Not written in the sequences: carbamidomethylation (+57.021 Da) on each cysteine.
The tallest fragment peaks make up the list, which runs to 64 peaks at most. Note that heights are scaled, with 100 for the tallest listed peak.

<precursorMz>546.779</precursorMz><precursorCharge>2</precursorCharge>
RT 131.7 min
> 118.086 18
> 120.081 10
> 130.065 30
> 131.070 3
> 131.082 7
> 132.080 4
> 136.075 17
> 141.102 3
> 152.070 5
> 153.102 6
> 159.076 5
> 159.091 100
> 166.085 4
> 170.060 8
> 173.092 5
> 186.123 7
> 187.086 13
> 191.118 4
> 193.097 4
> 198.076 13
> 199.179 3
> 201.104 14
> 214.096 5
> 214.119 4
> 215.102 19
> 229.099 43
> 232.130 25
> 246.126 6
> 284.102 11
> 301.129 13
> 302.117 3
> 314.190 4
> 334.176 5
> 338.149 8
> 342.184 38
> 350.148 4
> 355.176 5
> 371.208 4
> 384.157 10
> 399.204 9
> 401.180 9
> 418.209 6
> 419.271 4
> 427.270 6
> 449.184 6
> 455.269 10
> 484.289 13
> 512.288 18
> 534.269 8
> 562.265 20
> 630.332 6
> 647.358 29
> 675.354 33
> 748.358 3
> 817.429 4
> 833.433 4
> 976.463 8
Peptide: PMILGYWNV
Confidence: 99%
Calculated monoisotopic mass: 1091.5474 Da
Intensity explained: 60%
Bonds covered: 7 of 8
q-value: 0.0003
Specificity: one end was not made by the enzyme
Fragment assignments: {"y1": 118.086, "imm Y": 136.075, "imm W": 159.091, "a2": 201.104, "y2-H2O": 214.119, "y2-NH3": 215.102, "b2": 229.099, "y2": 232.130, "int WN": 301.129, "a3": 314.190, "int LGY": 334.176, "b3": 342.184, "int YW": 350.148, "y3-NH3": 401.180, "y3": 418.209, "a4": 427.270, "b4": 455.269, "b5": 512.288, "a6": 647.358, "b6": 675.354}

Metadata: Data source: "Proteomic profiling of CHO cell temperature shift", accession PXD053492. The specimen is from Cricetulus griseus. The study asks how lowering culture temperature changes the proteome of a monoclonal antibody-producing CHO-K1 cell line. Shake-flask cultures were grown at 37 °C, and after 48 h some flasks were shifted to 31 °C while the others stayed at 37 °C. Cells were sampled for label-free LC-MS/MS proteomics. Conditions of this sample: strain: CHO-K1 (monoclonal antibody producing); material: cells; medium: SFM-II; treatment: temperature shift to 31 °C. The digest was prepared with trypsin. Fragmentation: HCD; instrument: Orbitrap Eclipse.